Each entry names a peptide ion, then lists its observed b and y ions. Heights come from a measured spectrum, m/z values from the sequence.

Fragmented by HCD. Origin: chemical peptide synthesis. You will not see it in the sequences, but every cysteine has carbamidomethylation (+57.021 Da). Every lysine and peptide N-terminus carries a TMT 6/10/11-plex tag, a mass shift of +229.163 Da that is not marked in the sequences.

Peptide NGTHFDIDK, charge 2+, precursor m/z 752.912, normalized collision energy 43
344.213 | 43.0 <b1>,
376.276 | 100.0 <y1>,
401.235 | 32.0 <b2>,
491.303 | 25.0 <y2>,
502.282 | 47.0 <b3>,
604.387 | 39.0 <y3>,
639.341 | 32.0 <b4>,
719.414 | 23.0 <y4>,
786.410 | 9.0 <b5>,
866.482 | 17.0 <y5>,
901.437 | 42.0 <b6>,
1003.541 | 9.0 <y6>,
1129.548 | 9.0 <b8>

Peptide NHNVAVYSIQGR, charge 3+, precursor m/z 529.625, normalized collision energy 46
175.119 | 17.0 <y1>,
232.140 | 6.0 <y2>,
241.140 | 32.0 <b2²⁺>,
298.161 | 100.0 <b3²⁺>,
344.213 | 43.0 <b1>,
347.695 | 15.0 <b4²⁺>,
360.199 | 6.0 <y3>,
383.214 | 4.0 <b5²⁺>,
473.283 | 6.0 <y4>,
481.272 | 64.0 <b2>,
560.315 | 17.0 <y5>,
595.315 | 19.0 <b3>,
694.383 | 4.0 <b4>,
723.378 | 18.0 <y6>,
765.421 | 3.0 <b5>,
822.447 | 9.0 <y7>,
893.484 | 9.0 <y8>

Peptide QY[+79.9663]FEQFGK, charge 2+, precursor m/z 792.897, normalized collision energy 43
358.229 | 100.0 <b1>,
376.276 | 38.0 <y1>,
433.297 | 64.0 <y2>,
580.366 | 48.0 <y3>,
601.258 | 38.0 <b2>,
708.424 | 26.0 <y4>,
748.327 | 21.0 <b3>,
837.467 | 13.0 <y5>,
877.369 | 33.0 <b4>,
984.535 | 13.0 <y6>,
1005.428 | 20.0 <b5>,
1152.496 | 4.0 <b6>,
1227.565 | 6.0 <y7>

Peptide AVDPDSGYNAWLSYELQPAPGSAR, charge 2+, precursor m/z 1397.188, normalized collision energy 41
175.119 | 10.0 <y1>,
246.156 | 2.0 <y2>,
301.207 | 61.0 <b1>,
400.276 | 22.0 <b2>,
487.262 | 16.0 <y5>,
515.303 | 100.0 <b3>,
558.299 | 3.0 <y6>,
638.320 | 7.0 <y12²⁺>,
655.352 | 20.0 <y7>,
727.382 | 17.0 <b5>,
783.411 | 3.0 <y8>,
814.414 | 4.0 <b6>,
871.436 | 4.0 <b7>,
896.495 | 10.0 <y9>,
1025.537 | 3.0 <y10>,
1034.499 | 2.0 <b8>,
1148.542 | 7.0 <b9>,
1188.601 | 2.0 <y11>,
1219.579 | 5.0 <b10>,
1275.633 | 5.0 <y12>

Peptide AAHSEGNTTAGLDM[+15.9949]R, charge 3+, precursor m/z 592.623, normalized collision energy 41
175.119 | 14.3 <y1>,
255.155 | 70.4 <b3²⁺>,
298.671 | 46.9 <b4²⁺>,
301.207 | 21.4 <b1>,
304.147 | 1.0 <y5²⁺>,
322.154 | 26.5 <y2>,
363.193 | 23.5 <b5²⁺>,
372.244 | 100.0 <b2>,
391.703 | 29.6 <b6²⁺>,
437.181 | 3.1 <y3>,
448.725 | 32.6 <b7²⁺>,
499.249 | 4.1 <b8²⁺>,
509.303 | 53.1 <b3>,
550.265 | 3.1 <y4>,
596.335 | 13.3 <b4>,
607.287 | 16.3 <y5>,
613.802 | 1.0 <b11²⁺>,
678.324 | 12.2 <y6>,
725.378 | 10.2 <b5>,
779.372 | 7.1 <y7>,
782.399 | 8.2 <b6>,
880.419 | 1.0 <y8>,
896.442 | 9.2 <b7>,
1051.484 | 1.0 <y10>

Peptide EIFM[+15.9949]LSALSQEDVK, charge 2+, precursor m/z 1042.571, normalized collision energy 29
359.213 | 30.0 <b1>,
376.276 | 66.0 <y1>,
472.297 | 44.0 <b2>,
475.344 | 100.0 <y2>,
590.371 | 30.0 <y3>,
619.365 | 37.0 <b3>,
719.414 | 9.0 <y4>,
766.401 | 28.0 <b4>,
879.485 | 36.0 <b5>,
934.504 | 59.0 <y6>,
966.517 | 14.0 <b6>,
1037.554 | 35.0 <b7>,
1047.588 | 32.0 <y7>,
1118.625 | 14.0 <y8>,
1150.638 | 47.0 <b8>,
1205.657 | 54.0 <y9>,
1318.742 | 25.0 <y10>,
1609.798 | 54.0 <b12>,
1612.845 | 14.0 <y12>,
1708.866 | 11.0 <b13>

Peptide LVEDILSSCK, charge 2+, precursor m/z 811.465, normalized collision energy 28
343.254 | 61.0 <b1>,
376.276 | 16.0 <y1>,
442.323 | 39.0 <b2>,
526.286 | 32.0 <y7²⁺>,
536.306 | 18.0 <y2>,
571.365 | 29.0 <b3>,
623.338 | 23.0 <y3>,
686.392 | 100.0 <b4>,
710.370 | 51.0 <y4>,
799.476 | 35.0 <b5>,
823.455 | 39.0 <y5>,
912.560 | 34.0 <b6>,
936.539 | 55.0 <y6>,
999.592 | 9.0 <b7>,
1051.566 | 21.0 <y7>,
1180.608 | 30.0 <y8>,
1279.677 | 29.0 <y9>